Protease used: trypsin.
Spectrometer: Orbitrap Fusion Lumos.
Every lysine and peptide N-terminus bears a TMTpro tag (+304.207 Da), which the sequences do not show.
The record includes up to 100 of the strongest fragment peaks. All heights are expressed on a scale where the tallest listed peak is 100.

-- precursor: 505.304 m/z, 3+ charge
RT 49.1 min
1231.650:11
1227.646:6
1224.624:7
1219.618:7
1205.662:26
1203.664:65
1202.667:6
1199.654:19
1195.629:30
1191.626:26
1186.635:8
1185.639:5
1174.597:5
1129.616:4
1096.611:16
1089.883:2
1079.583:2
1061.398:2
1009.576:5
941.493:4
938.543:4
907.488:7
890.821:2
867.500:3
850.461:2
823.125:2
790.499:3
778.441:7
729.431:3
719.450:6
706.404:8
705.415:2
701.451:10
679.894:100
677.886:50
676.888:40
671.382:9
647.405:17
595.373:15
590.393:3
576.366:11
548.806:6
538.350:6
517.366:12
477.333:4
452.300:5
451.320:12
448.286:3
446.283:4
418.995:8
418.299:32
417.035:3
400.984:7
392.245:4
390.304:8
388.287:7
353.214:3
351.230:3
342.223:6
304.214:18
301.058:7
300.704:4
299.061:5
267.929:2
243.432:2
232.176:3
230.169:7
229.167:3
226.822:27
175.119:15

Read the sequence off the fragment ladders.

With m/z 505.304 and charge 3+, the precursor has a neutral mass of 1512.890 Da.

From the C-terminus, the y series, with water plus one proton (19.018) as its origin:
y1 175.119: +156.101 = R
y? 867.500: +692.381 = a gap (residues unknown)
y? 938.543: +71.043 = A
y? 1009.576: +71.033 = A
y? 1096.611: +87.035 = S
Subtract the last y ion from the whole peptide (MH+): 417.29 = L/I with the terminal +304.21

b ladder as read from the N-terminus, with a proton (1.007) as the base:
b1 418.299: +417.292 = L/I with the terminal +304.21
b3 576.366: +158.067 = possibly A + S, or G + T (order not shown)
b4 647.405: +71.039 = A
b5 778.441: +131.036 = M
b6 907.488: +129.047 = E
Between the last b ion and the whole peptide (MH+ - H2O): 588.40 = possibly K(+304.21) + R (order not shown)

b 907.488 plus y 175.119 differs from the neutral mass plus two protons by 432.30 = K(+304.21)

Peptide: ISAAMEKR | calculated mass: 1512.894 Da. The steps do not tell L from I, so the letters chosen there are not shown by the ladders.

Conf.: 99%
Labelled peaks:
| m/z | ion |
|---|---|
| 175.119 | y(1) |
| 304.214 | y(2)²⁺ |
| 390.304 | a(1) |
| 418.299 | b(1) |
| 477.333 | a(2) |
| 548.806 | y(7)²⁺ |
| 576.366 | b(3) |
| 590.393 | y(2)-NH3 |
| 647.405 | b(4) |
| 778.441 | b(5) |
| 867.500 | y(4) |
| 907.488 | b(6) |
| 938.543 | y(5) |
| 1009.576 | y(6) |
| 1079.583 | y(7)-NH3 |
| 1096.611 | y(7) |